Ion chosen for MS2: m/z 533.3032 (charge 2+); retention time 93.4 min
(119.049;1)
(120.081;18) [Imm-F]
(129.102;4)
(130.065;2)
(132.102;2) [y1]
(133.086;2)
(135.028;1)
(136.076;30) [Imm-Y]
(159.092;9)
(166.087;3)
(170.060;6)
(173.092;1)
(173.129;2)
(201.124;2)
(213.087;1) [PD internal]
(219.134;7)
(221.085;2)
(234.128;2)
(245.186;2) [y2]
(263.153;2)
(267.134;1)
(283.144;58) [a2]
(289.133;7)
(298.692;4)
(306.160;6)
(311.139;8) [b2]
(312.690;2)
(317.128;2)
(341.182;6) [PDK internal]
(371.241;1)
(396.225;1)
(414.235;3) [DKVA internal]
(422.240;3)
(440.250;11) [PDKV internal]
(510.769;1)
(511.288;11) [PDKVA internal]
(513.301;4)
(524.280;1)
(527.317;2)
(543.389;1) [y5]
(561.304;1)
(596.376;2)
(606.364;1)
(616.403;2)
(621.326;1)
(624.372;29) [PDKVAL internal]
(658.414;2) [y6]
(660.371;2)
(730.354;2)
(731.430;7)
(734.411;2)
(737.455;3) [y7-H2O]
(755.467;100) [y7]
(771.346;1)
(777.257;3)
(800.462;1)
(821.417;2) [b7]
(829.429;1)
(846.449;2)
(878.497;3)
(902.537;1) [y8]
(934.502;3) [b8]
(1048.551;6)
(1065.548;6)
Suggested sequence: YFPDKVALL
Assignment confidence: 99%
Formula: C53H80N10O13
Precursor error: +1.1 ppm
Explained intensity: 70%
Cleavages seen: 6 of 8
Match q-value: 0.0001
Residues the ladder does not order: K5-A7
Probable second peptide in the scan: WFDGKLVTV [z=2] - y2 = 219.134 | y6 = 616.403 | y7 = 731.430 | b7 = 846.449 | y8 = 878.497

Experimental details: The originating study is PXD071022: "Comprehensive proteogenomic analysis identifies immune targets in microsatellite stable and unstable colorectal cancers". Sample: Homo sapiens. The peptides went into the measurement without being digested by a protease. MS used: Orbitrap Ascend.